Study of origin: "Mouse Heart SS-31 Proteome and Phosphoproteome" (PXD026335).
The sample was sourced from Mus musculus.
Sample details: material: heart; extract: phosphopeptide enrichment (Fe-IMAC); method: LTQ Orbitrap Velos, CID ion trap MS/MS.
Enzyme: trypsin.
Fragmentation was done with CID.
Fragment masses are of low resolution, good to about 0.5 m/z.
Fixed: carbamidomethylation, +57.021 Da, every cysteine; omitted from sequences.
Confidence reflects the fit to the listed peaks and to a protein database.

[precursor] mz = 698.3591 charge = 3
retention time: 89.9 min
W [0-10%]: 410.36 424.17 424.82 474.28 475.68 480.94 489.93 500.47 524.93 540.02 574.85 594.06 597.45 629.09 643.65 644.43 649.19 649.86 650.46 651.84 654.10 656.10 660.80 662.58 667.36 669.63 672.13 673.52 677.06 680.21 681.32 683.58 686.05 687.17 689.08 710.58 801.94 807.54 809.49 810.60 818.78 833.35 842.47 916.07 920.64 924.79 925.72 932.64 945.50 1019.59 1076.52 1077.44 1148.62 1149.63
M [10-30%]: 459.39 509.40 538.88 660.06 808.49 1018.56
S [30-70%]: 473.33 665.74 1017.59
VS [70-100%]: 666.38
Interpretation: RSS(ph)QGVLHMPLYTSPIVK, probability 55%; or RS(ph)SQGVLHMPLYTSPIVK, probability 45%
The peaks do not settle the modification site.
Organism: Mus musculus; Observed mass: 2092.055 Da
Matched peaks (first sequence): [(665.74, "precursor-H3PO4³⁺"), (1017.59, "y9"), (473.33, "b8²⁺"), (538.88, "b9²⁺"), (1018.56, "y9 13C"), (509.40, "y9²⁺"), (808.49, "b7"), (489.93, "b9-H3PO4²⁺"), (644.43, "y6"), (807.54, "y7"), (920.64, "y8"), (574.85, "y10²⁺"), (1148.62, "y10"), (1076.52, "b9"), (945.50, "b8"), (809.49, "b7 13C"), (1149.63, "y10 13C")]